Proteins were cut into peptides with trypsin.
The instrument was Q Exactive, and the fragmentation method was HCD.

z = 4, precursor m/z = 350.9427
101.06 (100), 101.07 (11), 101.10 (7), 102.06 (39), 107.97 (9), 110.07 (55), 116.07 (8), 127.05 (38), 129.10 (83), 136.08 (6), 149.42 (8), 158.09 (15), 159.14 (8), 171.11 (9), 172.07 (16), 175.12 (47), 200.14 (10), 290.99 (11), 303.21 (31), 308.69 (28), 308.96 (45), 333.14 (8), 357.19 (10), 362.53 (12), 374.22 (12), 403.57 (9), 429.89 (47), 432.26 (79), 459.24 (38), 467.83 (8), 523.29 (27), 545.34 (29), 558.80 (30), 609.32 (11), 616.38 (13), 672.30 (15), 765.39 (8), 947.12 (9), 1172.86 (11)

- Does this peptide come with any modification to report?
  No modifications to list.

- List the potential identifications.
  IGNAKGDEALEKR
How sure: 0.99
Also possible: none

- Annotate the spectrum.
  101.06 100 ?
101.07 11 ?
101.10 7 ?
102.06 39 E immonium
107.97 9 ?
110.07 55 ?
116.07 8 ?
127.05 38 ?
129.10 83 ?
136.08 6 ?
149.42 8 ?
158.09 15 y1-NH3
159.14 8 ?
171.11 9 b2
172.07 16 int GN
175.12 47 y1
200.14 10 int AK
290.99 11 ?
303.21 31 y2
308.69 28 y5++
308.96 45 ?
333.14 8 ?
357.19 10 ?
362.53 12 ?
374.22 12 ?
403.57 9 ?
429.89 47 y12+++
432.26 79 y3
459.24 38 y8++
467.83 8 ?
523.29 27 y9++
545.34 29 y4
558.80 30 y10++
609.32 11 ?
616.38 13 y5
672.30 15 ?
765.39 8 ?
947.12 9 ?
1172.86 11 ?

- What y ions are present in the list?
  y1, y2, y3, y4, y5, y8, y9, y10 and y12.